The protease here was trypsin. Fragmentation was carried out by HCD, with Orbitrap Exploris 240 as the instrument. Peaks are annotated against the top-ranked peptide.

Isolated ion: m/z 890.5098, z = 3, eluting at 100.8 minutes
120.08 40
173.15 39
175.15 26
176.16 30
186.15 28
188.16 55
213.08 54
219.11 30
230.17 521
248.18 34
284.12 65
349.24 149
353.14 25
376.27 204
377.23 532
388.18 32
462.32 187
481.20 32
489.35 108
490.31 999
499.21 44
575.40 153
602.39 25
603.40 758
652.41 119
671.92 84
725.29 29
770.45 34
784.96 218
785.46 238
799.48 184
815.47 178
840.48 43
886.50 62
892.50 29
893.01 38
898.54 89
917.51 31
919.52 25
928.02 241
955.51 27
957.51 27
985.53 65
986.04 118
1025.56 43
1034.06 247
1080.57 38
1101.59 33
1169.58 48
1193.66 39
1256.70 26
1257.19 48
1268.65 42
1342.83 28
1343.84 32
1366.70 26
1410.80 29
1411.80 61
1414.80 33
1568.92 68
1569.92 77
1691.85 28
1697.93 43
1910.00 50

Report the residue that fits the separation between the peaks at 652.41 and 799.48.
Gap of 147.07 observed, consistent with residue mass 147.07 for phenylalanine (F).

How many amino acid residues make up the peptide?
It has 17 residues.

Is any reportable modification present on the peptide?
Yes. To be listed: a TMT 6/10/11-plex tag on the N-terminus, deamidation on N5, a TMT 6/10/11-plex tag on K12 and a TMT 6/10/11-plex tag on K17.

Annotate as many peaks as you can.
y1 at 376.27, y2 at 489.35, y3 at 652.41, y4 at 799.48, y5 at 898.54, y7 at 1342.83, y7^2 at 671.92, y9 at 1568.92, y9^2 at 784.96, y11^2 at 892.50, y12^2 at 928.02, y13^2 at 985.53, y14^2 at 1034.06, b1 at 377.23, b2 at 490.31, b3 at 603.40, b5 at 815.47, b8 at 1101.59, y10-NH3^2 at 840.48, y12-NH3^2 at 919.52, y14-NH3^2 at 1025.56, a1 at 349.24, a2 at 462.32, a3 at 575.40, internal-PN[Deamidated] at 213.08, internal-PN[Deamidated]A at 284.12, internal-PN[Deamidated]ASQ at 499.21, internal-PESK[TMT6plex]V at 770.45, internal-PESK[TMT6plex]VF at 917.51, imm. F at 120.08, intact tag at 230.17, y9^2+i at 785.46, y11^2+i at 893.01, y13^2+i at 986.04, y7+i at 1343.84, y9+i at 1569.92

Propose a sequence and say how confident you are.
[TMT6plex]-FLIPN[Deamidated]ASQPESK[TMT6plex]VFYLK[TMT6plex] (prob. 99%)